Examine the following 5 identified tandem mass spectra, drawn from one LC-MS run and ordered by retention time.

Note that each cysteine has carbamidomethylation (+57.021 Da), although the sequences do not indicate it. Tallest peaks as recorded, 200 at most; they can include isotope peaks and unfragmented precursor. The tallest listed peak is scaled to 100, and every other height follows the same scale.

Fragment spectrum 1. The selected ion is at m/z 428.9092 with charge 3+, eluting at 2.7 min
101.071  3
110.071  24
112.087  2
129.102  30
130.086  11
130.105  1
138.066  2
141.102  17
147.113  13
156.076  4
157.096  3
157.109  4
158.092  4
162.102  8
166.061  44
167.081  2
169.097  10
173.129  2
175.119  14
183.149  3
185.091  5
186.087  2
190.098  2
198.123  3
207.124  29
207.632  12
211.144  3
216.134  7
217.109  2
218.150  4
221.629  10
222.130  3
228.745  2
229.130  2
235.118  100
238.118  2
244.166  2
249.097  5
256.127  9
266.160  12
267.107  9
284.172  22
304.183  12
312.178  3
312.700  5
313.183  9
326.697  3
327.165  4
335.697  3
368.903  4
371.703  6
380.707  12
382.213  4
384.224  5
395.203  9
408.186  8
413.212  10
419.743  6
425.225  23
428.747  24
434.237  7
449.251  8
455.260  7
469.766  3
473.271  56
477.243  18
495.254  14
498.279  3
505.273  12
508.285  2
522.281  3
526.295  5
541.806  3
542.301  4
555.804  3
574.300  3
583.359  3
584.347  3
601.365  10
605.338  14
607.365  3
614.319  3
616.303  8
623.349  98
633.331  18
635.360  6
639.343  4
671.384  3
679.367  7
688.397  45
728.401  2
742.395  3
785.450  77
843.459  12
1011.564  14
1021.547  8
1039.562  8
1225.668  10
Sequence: RREPIQASTAR
Estimated confidence: fairly confident, 90%
PTMs: none
Chemical formula: C52H93N21O17
Explained intensity: 16%
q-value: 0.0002
Assignments:
101.071 → immonium Q
112.087 → immonium R-NH3
157.109 → b2^2
158.092 → y1-NH3
175.119 → y1
221.629 → b3^2
222.130 → b3^2 iso1
229.130 → y2-NH3
326.697 → b5^2
382.213 → b6-NH3^2
425.225 → b3-NH3
434.237 → y4
469.766 → b8^2
505.273 → y5
522.281 → b4-NH3
555.804 → b10^2
616.303 → y6-NH3
633.331 → y6
635.360 → b5-NH3
728.401 → y7-H2O
843.459 → y8
1011.564 → a9
1021.547 → b9-H2O
1039.562 → b9

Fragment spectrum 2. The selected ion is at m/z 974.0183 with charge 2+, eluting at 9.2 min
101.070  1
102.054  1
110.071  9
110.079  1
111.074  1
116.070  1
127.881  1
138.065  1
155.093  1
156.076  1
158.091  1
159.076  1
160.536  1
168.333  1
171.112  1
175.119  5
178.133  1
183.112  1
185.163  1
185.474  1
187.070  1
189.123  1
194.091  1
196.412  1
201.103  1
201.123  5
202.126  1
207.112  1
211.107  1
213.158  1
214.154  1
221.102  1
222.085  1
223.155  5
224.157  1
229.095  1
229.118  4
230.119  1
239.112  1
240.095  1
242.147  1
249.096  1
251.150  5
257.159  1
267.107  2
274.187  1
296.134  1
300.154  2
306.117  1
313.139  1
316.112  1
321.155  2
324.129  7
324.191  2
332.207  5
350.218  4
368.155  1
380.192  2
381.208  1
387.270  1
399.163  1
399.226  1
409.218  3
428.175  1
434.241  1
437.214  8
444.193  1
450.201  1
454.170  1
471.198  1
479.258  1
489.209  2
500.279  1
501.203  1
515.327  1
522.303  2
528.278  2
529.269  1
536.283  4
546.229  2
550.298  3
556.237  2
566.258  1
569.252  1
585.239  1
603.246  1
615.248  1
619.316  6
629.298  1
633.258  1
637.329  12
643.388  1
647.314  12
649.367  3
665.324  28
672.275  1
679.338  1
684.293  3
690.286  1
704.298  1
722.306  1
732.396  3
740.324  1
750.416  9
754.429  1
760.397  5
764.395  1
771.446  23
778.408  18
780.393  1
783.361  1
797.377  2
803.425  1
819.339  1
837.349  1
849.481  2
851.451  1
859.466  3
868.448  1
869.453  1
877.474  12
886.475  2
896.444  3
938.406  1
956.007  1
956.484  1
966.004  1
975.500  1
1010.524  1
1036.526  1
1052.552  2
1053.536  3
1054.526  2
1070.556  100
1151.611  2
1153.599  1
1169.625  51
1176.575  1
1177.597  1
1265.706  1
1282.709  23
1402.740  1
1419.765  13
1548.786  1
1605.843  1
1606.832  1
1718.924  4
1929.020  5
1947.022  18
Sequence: EVLGEHIVPSDQQQIVR
Estimated confidence: confident, 99%
PTMs: none
Chemical formula: C84H139N25O28
Explained intensity: 82%
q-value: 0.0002
Assignments:
101.070 → immonium Q
102.054 → a1
110.071 → immonium H
111.074 → immonium H iso1
158.091 → y1-NH3
159.076 → internal-GE-CO
171.112 → internal-LG
175.119 → y1
185.163 → internal-VL-CO
187.070 → internal-GE
201.123 → a2
202.126 → a2 iso1
211.107 → b2-H2O
213.158 → internal-VL
223.155 → internal-HI-CO
224.157 → internal-HI-CO iso1
229.118 → b2
230.119 → b2 iso1
239.112 → internal-EH-CO
249.096 → internal-EH-H2O
251.150 → internal-HI
257.159 → y2-NH3
267.107 → internal-EH
274.187 → y2
300.154 → internal-LGE
306.117 → internal-GEH-H2O
324.129 → internal-GEH
324.191 → b3-H2O
350.218 → internal-HIV
380.192 → internal-EHI
387.270 → y3
399.226 → b4
428.175 → internal-PSDQ
437.214 → internal-LGEH
479.258 → internal-EHIV
515.327 → y4
556.237 → internal-PSDQQ
637.329 → a6
643.388 → y5
647.314 → b6-H2O
665.324 → b6
684.293 → internal-PSDQQQ
750.416 → a7
760.397 → b7-H2O
771.446 → y6
778.408 → b7
803.425 → y14^2
849.481 → a8
851.451 → y15-NH3^2
859.466 → b8-H2O
869.453 → y7-NH3
877.474 → b8
886.475 → y7
956.484 → y8-NH3
1052.552 → y9-H2O
1053.536 → y9-NH3
1070.556 → y9
1151.611 → y10-H2O
1169.625 → y10
1282.709 → y11
1402.740 → y12-NH3
1419.765 → y12
1605.843 → y14
1718.924 → y15
1947.022 → precursor

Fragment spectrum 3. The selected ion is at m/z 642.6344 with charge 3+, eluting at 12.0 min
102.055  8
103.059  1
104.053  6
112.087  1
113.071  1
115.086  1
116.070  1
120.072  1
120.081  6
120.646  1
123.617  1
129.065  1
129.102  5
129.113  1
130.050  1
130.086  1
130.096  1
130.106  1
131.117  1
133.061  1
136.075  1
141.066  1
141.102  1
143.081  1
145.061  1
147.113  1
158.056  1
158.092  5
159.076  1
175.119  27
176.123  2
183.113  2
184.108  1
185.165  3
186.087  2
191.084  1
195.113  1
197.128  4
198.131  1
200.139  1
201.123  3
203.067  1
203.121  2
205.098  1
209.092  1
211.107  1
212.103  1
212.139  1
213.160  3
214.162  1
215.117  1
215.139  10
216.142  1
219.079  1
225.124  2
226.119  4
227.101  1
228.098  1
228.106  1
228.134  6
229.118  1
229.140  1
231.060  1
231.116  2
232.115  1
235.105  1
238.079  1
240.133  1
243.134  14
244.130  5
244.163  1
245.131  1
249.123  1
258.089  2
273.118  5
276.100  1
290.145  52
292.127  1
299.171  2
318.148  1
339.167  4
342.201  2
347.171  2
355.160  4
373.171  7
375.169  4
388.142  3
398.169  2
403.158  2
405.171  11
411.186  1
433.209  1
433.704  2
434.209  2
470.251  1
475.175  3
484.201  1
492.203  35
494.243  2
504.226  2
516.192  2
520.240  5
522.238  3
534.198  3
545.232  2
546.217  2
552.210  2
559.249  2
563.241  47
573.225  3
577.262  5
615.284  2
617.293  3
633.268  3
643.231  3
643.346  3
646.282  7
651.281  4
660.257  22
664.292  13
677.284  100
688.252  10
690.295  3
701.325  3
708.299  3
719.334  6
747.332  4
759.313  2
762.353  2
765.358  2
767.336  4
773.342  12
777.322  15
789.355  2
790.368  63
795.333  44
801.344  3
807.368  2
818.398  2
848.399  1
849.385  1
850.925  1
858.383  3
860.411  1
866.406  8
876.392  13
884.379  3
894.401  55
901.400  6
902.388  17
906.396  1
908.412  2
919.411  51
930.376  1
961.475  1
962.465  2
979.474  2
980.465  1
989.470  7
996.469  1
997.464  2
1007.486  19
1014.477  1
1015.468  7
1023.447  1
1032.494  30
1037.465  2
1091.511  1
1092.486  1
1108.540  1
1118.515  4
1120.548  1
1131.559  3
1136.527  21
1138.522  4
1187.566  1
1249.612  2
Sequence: DKEFGSMVLELNASDDR
Estimated confidence: confident, 99%
PTMs: none
Chemical formula: C80H128N22O31S
Explained intensity: 84%
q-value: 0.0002
Assignments:
102.055 → immonium E
103.059 → immonium E iso1
104.053 → immonium M
112.087 → immonium R-NH3
120.081 → immonium F
129.113 → immonium R
141.066 → internal-AS-H2O
145.061 → internal-GS
158.092 → y1-NH3
159.076 → internal-AS
175.119 → y1
176.123 → y1 iso1
185.165 → internal-VL-CO
186.087 → internal-NA
191.084 → internal-SM-CO
200.139 → internal-LN-CO
203.067 → internal-SD
203.121 → internal-MV-CO
205.098 → internal-FG
213.160 → internal-VL
214.162 → internal-VL iso1
215.139 → internal-LE-CO
216.142 → internal-LE-CO iso1
219.079 → internal-SM
225.124 → internal-LE-H2O
226.119 → b2-H2O
227.101 → b2-NH3
228.134 → internal-LN
229.140 → internal-LN iso1
231.060 → internal-DD
231.116 → internal-MV
243.134 → internal-LE
244.130 → b2
245.131 → b2 iso1
258.089 → internal-GSM-H2O
273.118 → y2-NH3
276.100 → internal-GSM
290.145 → y2
292.127 → internal-FGS
299.171 → internal-LNA
318.148 → internal-SMV
342.201 → internal-VLE
355.160 → b3-H2O
373.171 → b3
375.169 → internal-GSMV
388.142 → y3-NH3
398.169 → b7^2
405.171 → y3
475.175 → y4-NH3
492.203 → y4
520.240 → b4
545.232 → y5-H2O
546.217 → y5-NH3
559.249 → b5-H2O
563.241 → y5
577.262 → b5
646.282 → b6-H2O
660.257 → y6-NH3
664.292 → b6
677.284 → y6
767.336 → a7
773.342 → y7-NH3
777.322 → b7-H2O
790.368 → y7
795.333 → b7
866.406 → a8
876.392 → b16^2
894.401 → b8
901.400 → y8-H2O
902.388 → y8-NH3
919.411 → y8
989.470 → b9-H2O
1007.486 → b9
1014.477 → y9-H2O
1015.468 → y9-NH3
1032.494 → y9
1108.540 → a10
1118.515 → b10-H2O
1131.559 → y10
1136.527 → b10
1249.612 → b11

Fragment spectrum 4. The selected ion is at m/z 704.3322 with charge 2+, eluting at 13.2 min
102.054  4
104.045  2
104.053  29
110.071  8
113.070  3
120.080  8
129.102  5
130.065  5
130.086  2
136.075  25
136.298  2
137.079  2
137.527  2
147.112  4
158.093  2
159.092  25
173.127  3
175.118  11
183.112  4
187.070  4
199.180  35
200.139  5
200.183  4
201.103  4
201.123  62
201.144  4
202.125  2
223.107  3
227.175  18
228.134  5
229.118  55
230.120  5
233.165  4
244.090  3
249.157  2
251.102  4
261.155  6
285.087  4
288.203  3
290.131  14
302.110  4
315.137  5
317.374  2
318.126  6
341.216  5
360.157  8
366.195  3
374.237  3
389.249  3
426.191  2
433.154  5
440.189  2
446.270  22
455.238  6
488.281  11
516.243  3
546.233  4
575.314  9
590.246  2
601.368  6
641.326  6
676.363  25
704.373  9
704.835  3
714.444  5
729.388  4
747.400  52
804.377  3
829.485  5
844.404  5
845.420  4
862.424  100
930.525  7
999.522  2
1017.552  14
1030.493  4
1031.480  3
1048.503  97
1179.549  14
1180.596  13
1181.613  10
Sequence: DLMWDATEGTIR
Estimated confidence: confident, 99%
PTMs: none
Chemical formula: C60H94N16O21S
Explained intensity: 66%
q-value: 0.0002
Assignments:
102.054 → immonium E
104.053 → immonium M
158.093 → y1-NH3
159.092 → immonium W
175.118 → y1
187.070 → internal-DA
201.123 → a2
202.125 → a2 iso1
229.118 → b2
230.120 → b2 iso1
288.203 → y2
290.131 → internal-MW-CO
302.110 → internal-WD
318.126 → internal-MW
360.157 → b3
389.249 → y3
433.154 → internal-MWD
446.270 → y4
516.243 → y9-NH3^2
546.233 → b4
575.314 → y5
676.363 → y6
729.388 → y7-H2O
747.400 → y7
844.404 → y8-H2O
862.424 → y8
1030.493 → y9-H2O
1031.480 → y9-NH3
1048.503 → y9
1179.549 → y10

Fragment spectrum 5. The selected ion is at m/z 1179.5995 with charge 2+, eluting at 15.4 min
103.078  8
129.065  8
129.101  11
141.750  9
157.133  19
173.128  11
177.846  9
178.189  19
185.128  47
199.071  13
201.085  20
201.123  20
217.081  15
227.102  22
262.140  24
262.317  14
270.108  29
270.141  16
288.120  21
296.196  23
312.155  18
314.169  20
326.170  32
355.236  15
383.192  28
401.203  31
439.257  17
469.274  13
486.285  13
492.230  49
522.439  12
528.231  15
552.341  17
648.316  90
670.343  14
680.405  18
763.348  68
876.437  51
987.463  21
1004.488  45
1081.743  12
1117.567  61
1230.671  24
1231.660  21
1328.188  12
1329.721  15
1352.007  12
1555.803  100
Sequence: LAESLSSDPEVLLQIDGVTEDK
Estimated confidence: confident, 99%
PTMs: none
Chemical formula: C101H168N24O40
Explained intensity: 79%
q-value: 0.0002
Assignments:
129.101 → y1-H2O
157.133 → a2
173.128 → internal-SL-CO
185.128 → b2
199.071 → internal-ES-H2O
201.085 → internal-AE
201.123 → internal-SL
217.081 → internal-ES
227.102 → internal-PE
262.140 → y2
270.108 → internal-AES-H2O
288.120 → internal-AES
314.169 → b3
326.170 → internal-PEV
355.236 → internal-LLQ
383.192 → b4-H2O
401.203 → b4
439.257 → internal-PEVL
492.230 → y4
552.341 → internal-PEVLL
648.316 → y6
670.343 → b7-H2O
763.348 → y7
876.437 → y8
987.463 → y9-NH3
1004.488 → y9
1117.567 → y10
1230.671 → y11
1329.721 → y12
1555.803 → y14

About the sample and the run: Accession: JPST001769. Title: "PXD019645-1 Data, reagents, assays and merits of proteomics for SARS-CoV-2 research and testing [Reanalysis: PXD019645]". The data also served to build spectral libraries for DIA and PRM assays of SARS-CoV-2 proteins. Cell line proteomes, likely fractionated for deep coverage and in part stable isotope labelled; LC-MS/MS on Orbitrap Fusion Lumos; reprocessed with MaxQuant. Peptides were produced with trypsin as the protease. Mass spectrometer used: Orbitrap Fusion Lumos.